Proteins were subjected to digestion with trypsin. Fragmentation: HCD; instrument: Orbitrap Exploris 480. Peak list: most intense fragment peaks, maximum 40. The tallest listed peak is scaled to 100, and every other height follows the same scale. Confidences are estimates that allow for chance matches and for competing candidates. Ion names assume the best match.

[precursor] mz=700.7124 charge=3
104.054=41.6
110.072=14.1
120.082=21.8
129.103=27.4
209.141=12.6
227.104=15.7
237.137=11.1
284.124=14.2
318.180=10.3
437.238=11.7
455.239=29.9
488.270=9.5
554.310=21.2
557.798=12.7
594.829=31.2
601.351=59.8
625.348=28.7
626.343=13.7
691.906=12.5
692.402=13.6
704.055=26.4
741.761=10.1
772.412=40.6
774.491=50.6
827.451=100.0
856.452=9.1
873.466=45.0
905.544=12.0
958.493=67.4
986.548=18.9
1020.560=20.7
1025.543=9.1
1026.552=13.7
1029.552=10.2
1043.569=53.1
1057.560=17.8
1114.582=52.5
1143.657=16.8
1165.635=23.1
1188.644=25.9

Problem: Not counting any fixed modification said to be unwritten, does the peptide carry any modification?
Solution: None to report.

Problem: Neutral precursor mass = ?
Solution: Using (m/z − 1.00728) × 3, the mass is 2099.115 Da.

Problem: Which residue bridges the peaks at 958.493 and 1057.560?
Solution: Gap of 99.067 observed, consistent with residue mass 99.068 for valine (V).

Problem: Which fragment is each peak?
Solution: 827.45 (b7), 958.49 (b8), 601.35 (b5), 1043.57 (y10), 1114.58 (b10), 873.47 (y8), 104.05 (immonium M), 772.41 (y7), 455.24 (y4), 625.35 (y6), 129.10 (y1-H2O), 120.08 (immonium F), 554.31 (y5), 986.55 (y9), 1057.56 (b9), 227.10 (int. PE), 110.07 (immonium H), 1026.55 (y10-NH3), 557.80 (b10++), 209.14 (int. VH-CO), 437.24 (y8++), 237.14 (int. VH), 318.18 (y3), 488.27 (b4)

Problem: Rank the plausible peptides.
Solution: RSMILPEMVGLTFAVHNGK
Conf.: secure, 99%

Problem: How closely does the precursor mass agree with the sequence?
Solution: theoretical_mz=700.7079; error=+6.4 ppm.